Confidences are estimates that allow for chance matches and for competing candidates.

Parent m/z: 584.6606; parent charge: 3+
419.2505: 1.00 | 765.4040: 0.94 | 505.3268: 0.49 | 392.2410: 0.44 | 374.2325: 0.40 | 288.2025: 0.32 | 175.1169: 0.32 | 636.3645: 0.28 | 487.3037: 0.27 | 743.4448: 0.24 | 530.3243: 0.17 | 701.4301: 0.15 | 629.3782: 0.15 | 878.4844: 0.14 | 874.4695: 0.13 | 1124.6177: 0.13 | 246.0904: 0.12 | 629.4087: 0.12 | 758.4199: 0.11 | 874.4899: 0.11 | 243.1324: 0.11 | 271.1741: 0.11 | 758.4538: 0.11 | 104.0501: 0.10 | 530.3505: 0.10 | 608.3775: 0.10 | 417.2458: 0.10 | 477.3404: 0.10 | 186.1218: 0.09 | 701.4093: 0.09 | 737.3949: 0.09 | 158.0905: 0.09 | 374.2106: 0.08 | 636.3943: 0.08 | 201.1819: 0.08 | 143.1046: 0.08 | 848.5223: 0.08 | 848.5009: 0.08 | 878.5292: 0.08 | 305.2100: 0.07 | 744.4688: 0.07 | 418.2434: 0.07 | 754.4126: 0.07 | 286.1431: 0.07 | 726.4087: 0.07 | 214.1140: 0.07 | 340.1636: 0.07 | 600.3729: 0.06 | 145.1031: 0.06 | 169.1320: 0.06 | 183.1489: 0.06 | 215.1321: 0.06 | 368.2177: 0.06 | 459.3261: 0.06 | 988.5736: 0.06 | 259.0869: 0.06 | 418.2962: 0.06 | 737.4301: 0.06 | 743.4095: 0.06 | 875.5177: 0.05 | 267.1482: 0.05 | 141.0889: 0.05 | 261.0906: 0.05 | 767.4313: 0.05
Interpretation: (+304.21)-SIMELMNVLELR
Probability correct: 0.99
Close rivals: none close
Mods: an iTRAQ 8-plex tag on the N-terminus; Chemical formula: C69[13C]7H134N19[15N]O22S2; Matched intensity: 49%; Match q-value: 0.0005; Taxon: Felis catus; Order not fixed by the main ion series: none
What each peak is: y1 = 175.1169, y2 = 288.2025, y3 = 417.2458, y4 = 530.3243, y5 = 629.4087, y6 = 743.4448, y7 = 874.4899, b1 = 392.2410, b2 = 505.3268, b3 = 636.3645, b4 = 765.4040, b5 = 878.4844, y1-NH3 = 158.0905, y2-NH3 = 271.1741, y6-NH3 = 726.4087, a2 = 477.3404, a3 = 608.3775, EL internal = 243.1324, MN internal = 246.0904, ME internal = 261.0906, Imm-M = 104.0501, cleaved tag = 305.2100

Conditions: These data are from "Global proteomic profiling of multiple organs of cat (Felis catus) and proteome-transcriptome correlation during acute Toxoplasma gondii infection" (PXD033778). Sample source (organism): Felis catus. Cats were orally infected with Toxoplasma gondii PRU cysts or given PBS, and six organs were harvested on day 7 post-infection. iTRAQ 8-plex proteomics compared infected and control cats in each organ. Conditions of this sample: time: 7 days post-infection. The protease used was trypsin. Instrument = TripleTOF 5600.